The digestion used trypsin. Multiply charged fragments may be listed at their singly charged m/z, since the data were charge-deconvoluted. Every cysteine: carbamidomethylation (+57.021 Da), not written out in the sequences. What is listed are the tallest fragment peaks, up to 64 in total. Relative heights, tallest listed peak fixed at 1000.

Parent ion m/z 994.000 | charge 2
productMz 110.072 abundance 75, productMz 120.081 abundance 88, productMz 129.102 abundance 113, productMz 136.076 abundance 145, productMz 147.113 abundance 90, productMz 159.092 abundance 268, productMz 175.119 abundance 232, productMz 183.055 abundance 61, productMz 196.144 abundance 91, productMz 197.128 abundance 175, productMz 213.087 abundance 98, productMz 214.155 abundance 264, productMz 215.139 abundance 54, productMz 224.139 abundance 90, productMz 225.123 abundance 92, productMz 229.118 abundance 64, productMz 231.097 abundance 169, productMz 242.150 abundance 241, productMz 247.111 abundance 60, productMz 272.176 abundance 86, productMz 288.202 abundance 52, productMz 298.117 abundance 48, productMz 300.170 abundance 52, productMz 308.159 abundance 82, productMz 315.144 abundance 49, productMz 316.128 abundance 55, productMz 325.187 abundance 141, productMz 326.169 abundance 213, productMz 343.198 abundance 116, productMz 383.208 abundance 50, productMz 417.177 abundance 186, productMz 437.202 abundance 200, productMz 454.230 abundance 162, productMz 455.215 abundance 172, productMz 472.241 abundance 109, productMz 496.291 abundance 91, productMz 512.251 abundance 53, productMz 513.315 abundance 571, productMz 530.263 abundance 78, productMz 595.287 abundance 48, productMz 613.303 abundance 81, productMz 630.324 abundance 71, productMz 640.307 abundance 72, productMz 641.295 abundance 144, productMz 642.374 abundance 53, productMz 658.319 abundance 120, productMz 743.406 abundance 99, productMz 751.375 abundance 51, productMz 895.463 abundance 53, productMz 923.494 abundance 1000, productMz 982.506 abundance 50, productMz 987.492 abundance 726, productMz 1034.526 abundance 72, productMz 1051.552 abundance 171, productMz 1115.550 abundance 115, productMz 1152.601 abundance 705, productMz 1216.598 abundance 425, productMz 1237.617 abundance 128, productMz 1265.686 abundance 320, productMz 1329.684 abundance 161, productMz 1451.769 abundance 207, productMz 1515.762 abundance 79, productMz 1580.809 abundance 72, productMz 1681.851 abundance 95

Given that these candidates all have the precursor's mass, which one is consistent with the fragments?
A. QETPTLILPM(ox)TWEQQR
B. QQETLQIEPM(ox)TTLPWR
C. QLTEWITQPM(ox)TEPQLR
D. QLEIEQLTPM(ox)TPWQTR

Answer: C

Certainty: near certain
Identified fragments: 159.092 is imm W | 175.119 is y1 | 197.128 is int(LT-H2O) | 213.087 is int(TE-H2O) | 214.155 is a2 | 215.139 is int(LT) | 224.139 is b2-H2O | 225.123 is b2-NH3 | 231.097 is int(TE) | 242.150 is b2 | 272.176 is int(WI-CO) | 288.202 is y2 | 298.117 is int(EW-H2O) | 300.170 is int(WI) | 316.128 is int(EW) | 325.187 is b3-H2O | 326.169 is b3-NH3 | 343.198 is b3 | 417.177 is int(TEW) | 454.230 is b4-H2O | 455.215 is b4-NH3 | 472.241 is b4 | 496.291 is y4-NH3 | 513.315 is y4 | 530.263 is int(LTEW) | 630.324 is a5 | 640.307 is b5-H2O | 641.295 is b5-NH3 | 658.319 is b5 | 743.406 is y6 | 923.494 is y8-CH4SO | 982.506 is b8-H2O | 987.492 is y8 | 1051.552 is y9-CH4SO | 1115.550 is y9 | 1152.601 is y10-CH4SO | 1216.598 is y10 | 1265.686 is y11-CH4SO | 1329.684 is y11 | 1451.769 is y12-CH4SO | 1515.762 is y12 | 1580.809 is y13-CH4SO | 1681.851 is y14-CH4SO